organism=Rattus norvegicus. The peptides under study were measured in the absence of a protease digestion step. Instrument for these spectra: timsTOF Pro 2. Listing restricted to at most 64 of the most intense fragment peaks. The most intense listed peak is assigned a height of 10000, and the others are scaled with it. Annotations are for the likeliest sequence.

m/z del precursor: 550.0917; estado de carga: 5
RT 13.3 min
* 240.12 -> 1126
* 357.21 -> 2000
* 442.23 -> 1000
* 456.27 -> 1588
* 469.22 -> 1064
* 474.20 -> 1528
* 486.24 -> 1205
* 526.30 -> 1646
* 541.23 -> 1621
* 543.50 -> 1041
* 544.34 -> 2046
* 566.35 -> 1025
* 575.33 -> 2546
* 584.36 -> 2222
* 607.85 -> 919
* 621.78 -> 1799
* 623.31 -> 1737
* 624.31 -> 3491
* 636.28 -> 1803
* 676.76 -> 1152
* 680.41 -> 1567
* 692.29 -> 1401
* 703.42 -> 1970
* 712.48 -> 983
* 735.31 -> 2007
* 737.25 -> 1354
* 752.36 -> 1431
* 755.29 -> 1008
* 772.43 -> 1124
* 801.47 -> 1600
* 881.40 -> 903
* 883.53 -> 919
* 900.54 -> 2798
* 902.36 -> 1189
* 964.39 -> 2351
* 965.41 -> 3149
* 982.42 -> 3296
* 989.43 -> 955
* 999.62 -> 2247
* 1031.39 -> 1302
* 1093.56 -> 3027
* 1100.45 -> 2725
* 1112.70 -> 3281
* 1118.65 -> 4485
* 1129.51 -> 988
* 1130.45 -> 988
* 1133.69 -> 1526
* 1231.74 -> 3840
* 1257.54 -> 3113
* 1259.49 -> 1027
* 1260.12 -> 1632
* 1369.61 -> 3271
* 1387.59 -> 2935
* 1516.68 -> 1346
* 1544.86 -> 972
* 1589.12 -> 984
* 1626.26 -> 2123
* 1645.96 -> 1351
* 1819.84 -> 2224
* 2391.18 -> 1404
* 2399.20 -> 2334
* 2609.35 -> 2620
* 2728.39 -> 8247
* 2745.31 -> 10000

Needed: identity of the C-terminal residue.
Threonine (T).

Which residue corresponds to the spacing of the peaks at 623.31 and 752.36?
Gap 129.05: glutamate (E), residue mass 129.04.

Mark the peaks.
- 575.33: y5
- 703.42: y6
- 1118.65: y10
- 1231.74: y11
- 680.41: y12 2+
- 1260.12: y21 2+
- 357.21: b3
- 486.24: b4
- 623.31: b5
- 752.36: b6
- 881.40: b7
- 982.42: b8
- 1129.51: b9
- 1387.59: b11
- 607.85: y11-NH3 2+
- 469.22: b4-NH3
- 735.31: b6-NH3
- 965.41: b8-NH3
- 1369.61: b11-H2O
- 2609.35: b22-H2O
- 456.27: internal VEKV

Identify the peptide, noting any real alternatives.
KVEEHEETFEEKLVSTKKVEKVT, probability 99%